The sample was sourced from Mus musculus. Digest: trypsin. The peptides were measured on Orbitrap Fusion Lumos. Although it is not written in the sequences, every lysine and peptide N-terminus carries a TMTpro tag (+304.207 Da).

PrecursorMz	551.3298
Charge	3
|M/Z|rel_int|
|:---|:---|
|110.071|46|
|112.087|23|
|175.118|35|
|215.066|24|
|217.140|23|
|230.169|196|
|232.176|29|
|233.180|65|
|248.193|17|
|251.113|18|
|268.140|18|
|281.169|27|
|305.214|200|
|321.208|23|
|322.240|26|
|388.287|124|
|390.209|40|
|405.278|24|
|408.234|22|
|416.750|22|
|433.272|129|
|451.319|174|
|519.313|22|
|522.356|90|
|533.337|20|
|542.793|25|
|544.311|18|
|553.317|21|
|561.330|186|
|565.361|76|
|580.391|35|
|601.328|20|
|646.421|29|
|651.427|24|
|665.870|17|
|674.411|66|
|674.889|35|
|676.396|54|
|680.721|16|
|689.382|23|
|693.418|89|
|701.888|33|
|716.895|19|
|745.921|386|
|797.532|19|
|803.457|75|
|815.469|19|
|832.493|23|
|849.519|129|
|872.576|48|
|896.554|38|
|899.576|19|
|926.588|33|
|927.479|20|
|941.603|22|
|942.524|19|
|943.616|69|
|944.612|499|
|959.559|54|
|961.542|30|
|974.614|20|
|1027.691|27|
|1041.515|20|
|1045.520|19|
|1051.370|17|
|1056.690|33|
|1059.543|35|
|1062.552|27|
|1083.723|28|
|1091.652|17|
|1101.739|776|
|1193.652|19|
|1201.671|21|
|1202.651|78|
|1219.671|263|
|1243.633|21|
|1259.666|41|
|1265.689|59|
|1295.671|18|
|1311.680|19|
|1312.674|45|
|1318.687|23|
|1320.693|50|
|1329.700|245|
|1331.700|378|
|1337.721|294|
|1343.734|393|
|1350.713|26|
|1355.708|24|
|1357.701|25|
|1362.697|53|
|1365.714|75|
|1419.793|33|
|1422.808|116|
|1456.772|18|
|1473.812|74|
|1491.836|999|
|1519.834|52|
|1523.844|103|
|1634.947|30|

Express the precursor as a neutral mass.
Mass (neutral) 1650.968 Da, computed as (m/z − 1.00728) × 3.

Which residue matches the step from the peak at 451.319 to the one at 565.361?
Observed 114.042, residue mass 114.043, matched to asparagine (N).

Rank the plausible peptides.
1. QQLERQNK [0.99]

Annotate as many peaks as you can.
112.09 (imm. R-NH3), 305.21 (intact tag), 405.28 (a1), 416.75 (y4-NH3++), 433.27 (b1), 451.32 (y1), 533.34 (a2), 544.31 (b6++), 561.33 (b2), 565.36 (y2), 601.33 (b7++), 646.42 (a3), 674.41 (b3), 676.40 (y3-NH3), 693.42 (y3), 803.46 (b4), 832.49 (y4-NH3), 849.52 (y4), 942.52 (b5-NH3), 959.56 (b5), 961.54 (y5-NH3), 1091.65 (y6)

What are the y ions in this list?
y1, y2, y3, y4 and y6.

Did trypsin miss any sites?
Uncut after R5; total 1.

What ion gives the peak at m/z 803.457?
The annotation at m/z 803.457 is b4, which stands for the first 4 residues (QQLE), charge 1+.

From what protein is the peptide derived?
Myosin-10 (Myh10, Q61879), residues 1788 to 1795; number of other genes with the same peptide: 2.